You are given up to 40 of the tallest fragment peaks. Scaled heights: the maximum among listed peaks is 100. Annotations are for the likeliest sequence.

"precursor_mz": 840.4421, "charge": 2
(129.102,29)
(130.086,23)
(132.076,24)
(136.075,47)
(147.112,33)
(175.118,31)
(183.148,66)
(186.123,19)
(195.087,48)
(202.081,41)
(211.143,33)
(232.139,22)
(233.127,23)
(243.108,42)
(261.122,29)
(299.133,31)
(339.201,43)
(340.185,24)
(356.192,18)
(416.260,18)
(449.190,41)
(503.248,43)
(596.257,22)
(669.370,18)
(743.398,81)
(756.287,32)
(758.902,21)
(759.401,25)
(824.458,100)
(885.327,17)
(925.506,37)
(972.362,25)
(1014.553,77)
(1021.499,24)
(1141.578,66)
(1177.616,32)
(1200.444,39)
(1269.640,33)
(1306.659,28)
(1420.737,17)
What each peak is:
129.102,y1-H2O
130.086,y1-NH3
136.075,imm Y
147.112,y1
233.127,a2
261.122,b2
340.185,PIE internal
356.192,b3-H2O
503.248,b4
758.902,y13++
759.401,y13++ isotope
1014.553,y9
1177.616,y10
1306.659,y11
Top candidate: YPIEYPESDRAVLK
Assignment confidence: 0.90
Modifications: none; Monoisotopic mass: 1678.8566 Da; From protein: PARP catalytic domain-containing protein (A0A671XHZ7); Residues: 73-86; Protein's organism: Sparus aurata; Residues whose order the peaks leave open: P6-L13

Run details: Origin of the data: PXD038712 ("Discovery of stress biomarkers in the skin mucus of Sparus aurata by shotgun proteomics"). In terms of species, the sample is from Sparus aurata. Experimental condition: material: skin mucus; treatment: hypoxia. The protease used was trypsin. Mass spectrometer: Q Exactive.